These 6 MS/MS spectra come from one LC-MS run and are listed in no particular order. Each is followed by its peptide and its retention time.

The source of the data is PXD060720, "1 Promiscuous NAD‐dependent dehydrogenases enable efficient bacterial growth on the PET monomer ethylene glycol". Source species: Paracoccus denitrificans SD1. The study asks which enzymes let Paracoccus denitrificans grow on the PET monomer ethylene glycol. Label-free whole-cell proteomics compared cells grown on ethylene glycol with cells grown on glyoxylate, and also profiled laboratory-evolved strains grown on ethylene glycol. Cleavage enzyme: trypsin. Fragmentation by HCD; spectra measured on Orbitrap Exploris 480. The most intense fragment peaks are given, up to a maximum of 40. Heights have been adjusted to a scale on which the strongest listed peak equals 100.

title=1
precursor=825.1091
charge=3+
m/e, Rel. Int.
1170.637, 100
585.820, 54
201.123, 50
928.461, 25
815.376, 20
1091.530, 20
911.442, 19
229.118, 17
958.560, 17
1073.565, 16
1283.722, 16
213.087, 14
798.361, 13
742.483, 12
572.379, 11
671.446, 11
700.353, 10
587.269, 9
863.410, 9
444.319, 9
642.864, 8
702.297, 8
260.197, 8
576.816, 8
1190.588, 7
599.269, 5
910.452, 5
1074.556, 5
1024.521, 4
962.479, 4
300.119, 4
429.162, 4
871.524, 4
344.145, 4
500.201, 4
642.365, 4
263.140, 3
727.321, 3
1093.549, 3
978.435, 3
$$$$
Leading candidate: DIDTEQLLYVLPDSEAVQAILK
Posterior probability: 0.99
Fragment ions: 260.20 (y_2) | 444.32 (y_4) | 572.38 (y_5) | 671.45 (y_6) | 742.48 (y_7) | 871.52 (y_8) | 958.56 (y_9) | 1170.64 (y_11) | 585.82 (y_11++) | 1283.72 (y_12) | 642.37 (y_12++) | 229.12 (b_2) | 344.15 (b_3) | 702.30 (b_6) | 815.38 (b_7) | 928.46 (b_8) | 1091.53 (b_9) | 1190.59 (b_10) | 576.82 (y_11-H2O++) | 910.45 (b_8-H2O) | 911.44 (b_8-NH3) | 201.12 (a_2) | 213.09 (internal-PD) | 263.14 (internal-YV) | 300.12 (internal-PDS) | 429.16 (internal-PDSE) | 500.20 (internal-PDSEA) | 599.27 (internal-PDSEAV)
RT: 112.8 min

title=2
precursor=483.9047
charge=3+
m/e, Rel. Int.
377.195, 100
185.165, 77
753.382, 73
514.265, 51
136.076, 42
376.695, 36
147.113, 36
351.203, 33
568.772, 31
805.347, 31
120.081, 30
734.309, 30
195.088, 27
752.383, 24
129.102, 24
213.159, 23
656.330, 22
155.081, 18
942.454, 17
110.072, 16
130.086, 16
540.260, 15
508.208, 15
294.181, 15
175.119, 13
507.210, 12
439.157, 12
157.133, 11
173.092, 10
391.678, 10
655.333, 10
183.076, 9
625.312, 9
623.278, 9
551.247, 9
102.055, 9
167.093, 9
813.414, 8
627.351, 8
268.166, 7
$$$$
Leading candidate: EAIGHEDALYGFK
Posterior probability: 0.99
Fragment ions: 147.11 (y_1) | 294.18 (y_2) | 351.20 (y_3) | 514.27 (y_4) | 627.35 (y_5) | 813.41 (y_7) | 942.45 (y_8) | 540.26 (y_9++) | 568.77 (y_10++) | 625.31 (y_11++) | 129.10 (y_1-H2O) | 130.09 (y_1-NH3) | 183.08 (b_2-H2O) | 734.31 (b_7-H2O) | 805.35 (b_8-H2O) | 102.06 (a_1) | 173.09 (a_2) | 167.09 (internal-GH-CO) | 195.09 (internal-GH) | 439.16 (internal-GHED) | 110.07 (immonium H) | 120.08 (immonium F) | 136.08 (immonium Y)
RT: 45.9 min

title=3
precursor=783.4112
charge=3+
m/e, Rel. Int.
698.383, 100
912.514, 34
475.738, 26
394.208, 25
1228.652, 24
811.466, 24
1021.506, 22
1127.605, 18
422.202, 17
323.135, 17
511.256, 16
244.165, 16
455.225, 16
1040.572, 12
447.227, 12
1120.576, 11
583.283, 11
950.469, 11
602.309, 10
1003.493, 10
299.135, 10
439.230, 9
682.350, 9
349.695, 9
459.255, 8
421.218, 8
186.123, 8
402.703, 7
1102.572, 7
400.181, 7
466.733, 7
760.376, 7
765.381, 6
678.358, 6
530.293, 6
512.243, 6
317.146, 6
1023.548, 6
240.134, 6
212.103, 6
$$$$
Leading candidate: QPNVPAASGAGAVTSQTLPAASQPK
Posterior probability: 0.99
Fragment ions: 244.17 (y_2) | 459.26 (y_4) | 530.29 (y_5) | 698.38 (y_7) | 349.70 (y_7++) | 811.47 (y_8) | 912.51 (y_9) | 1040.57 (y_10) | 1127.61 (y_11) | 1228.65 (y_12) | 439.23 (b_4) | 678.36 (b_7) | 950.47 (b_11) | 1021.51 (b_12) | 1120.58 (b_13) | 1023.55 (y_10-NH3) | 323.14 (b_3-NH3) | 421.22 (b_4-H2O) | 422.20 (b_4-NH3) | 1003.49 (b_12-H2O) | 1102.57 (b_13-H2O) | 212.10 (internal-PN) | 240.13 (internal-PAA) | 299.14 (internal-TSQ-H2O) | 317.15 (internal-TSQ) | 455.23 (internal-PAASQ)
RT: 44.1 min

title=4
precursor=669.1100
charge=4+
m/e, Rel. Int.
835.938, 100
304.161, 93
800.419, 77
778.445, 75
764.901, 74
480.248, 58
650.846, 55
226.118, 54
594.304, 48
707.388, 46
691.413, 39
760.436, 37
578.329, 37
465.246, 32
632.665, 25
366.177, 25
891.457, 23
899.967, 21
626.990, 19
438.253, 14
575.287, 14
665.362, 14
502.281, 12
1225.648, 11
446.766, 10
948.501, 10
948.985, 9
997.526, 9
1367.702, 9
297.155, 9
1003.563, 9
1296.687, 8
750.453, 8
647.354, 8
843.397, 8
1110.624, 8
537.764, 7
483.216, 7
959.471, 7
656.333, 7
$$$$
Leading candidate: IDHVLLSPQAADLLIDVGIDRDER
Posterior probability: 0.99
Fragment ions: 304.16 (y_2) | 575.29 (y_4) | 480.25 (y_8++) | 537.76 (y_9++) | 594.30 (y_10++) | 650.85 (y_11++) | 707.39 (y_12++) | 764.90 (y_13++) | 800.42 (y_14++) | 835.94 (y_15++) | 899.97 (y_16++) | 948.50 (y_17++) | 632.67 (y_17+++) | 366.18 (b_3) | 465.25 (b_4) | 578.33 (b_5) | 691.41 (b_6) | 778.45 (b_7) | 438.25 (b_8++) | 1003.56 (b_9) | 502.28 (b_9++) | 843.40 (y_7-NH3) | 891.46 (y_16-NH3++) | 760.44 (b_7-H2O) | 750.45 (a_7) | 226.12 (internal-PQ) | 297.16 (internal-PQA) | 483.22 (internal-PQAAD)
RT: 97.0 min

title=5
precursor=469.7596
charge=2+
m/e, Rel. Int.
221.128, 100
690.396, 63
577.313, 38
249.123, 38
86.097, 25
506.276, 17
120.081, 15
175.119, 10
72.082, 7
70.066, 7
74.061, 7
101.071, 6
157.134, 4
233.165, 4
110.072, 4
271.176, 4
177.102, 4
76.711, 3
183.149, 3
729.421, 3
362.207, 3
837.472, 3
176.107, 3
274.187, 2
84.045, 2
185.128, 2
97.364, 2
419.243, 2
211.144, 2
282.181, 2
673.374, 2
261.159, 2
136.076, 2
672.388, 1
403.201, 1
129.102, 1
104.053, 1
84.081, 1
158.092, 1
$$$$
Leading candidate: TFLASMLR
Posterior probability: 0.99
Fragment ions: 175.12 (y_1) | 419.24 (y_3) | 506.28 (y_4) | 577.31 (y_5) | 690.40 (y_6) | 837.47 (y_7) | 249.12 (b_2) | 362.21 (b_3) | 158.09 (y_1-NH3) | 271.18 (y_2-NH3) | 672.39 (y_6-H2O) | 673.37 (y_6-NH3) | 74.06 (a_1) | 221.13 (a_2) | 157.13 (internal-LA-CO) | 185.13 (internal-LA) | 233.17 (internal-FL-CO) | 261.16 (internal-FL) | 403.20 (internal-LASM) | 86.10 (immonium L/I) | 104.05 (immonium M) | 120.08 (immonium F)
RT: 69.5 min

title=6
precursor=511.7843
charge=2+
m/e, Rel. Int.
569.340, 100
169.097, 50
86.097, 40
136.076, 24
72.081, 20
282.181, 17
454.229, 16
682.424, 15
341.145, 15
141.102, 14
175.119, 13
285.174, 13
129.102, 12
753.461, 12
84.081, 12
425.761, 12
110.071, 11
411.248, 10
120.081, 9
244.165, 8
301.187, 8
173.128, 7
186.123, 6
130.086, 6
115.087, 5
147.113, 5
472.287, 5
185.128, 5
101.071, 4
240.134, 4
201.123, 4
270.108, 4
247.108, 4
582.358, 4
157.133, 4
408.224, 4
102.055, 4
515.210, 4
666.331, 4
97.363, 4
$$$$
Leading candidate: GDPALPPVTR
Posterior probability: 0.99
Fragment ions: 175.12 (y_1) | 472.29 (y_4) | 569.34 (y_5) | 285.17 (y_5++) | 682.42 (y_6) | 753.46 (y_7) | 425.76 (y_8++) | 270.11 (b_3) | 341.15 (b_4) | 454.23 (b_5) | 141.10 (internal-PA-CO) | 157.13 (internal-AL-CO) | 169.10 (internal-PA) | 173.13 (internal-VT-CO) | 185.13 (internal-AL) | 201.12 (internal-VT) | 282.18 (internal-PAL) | 72.08 (immonium V) | 86.10 (immonium L/I)
RT: 33.5 min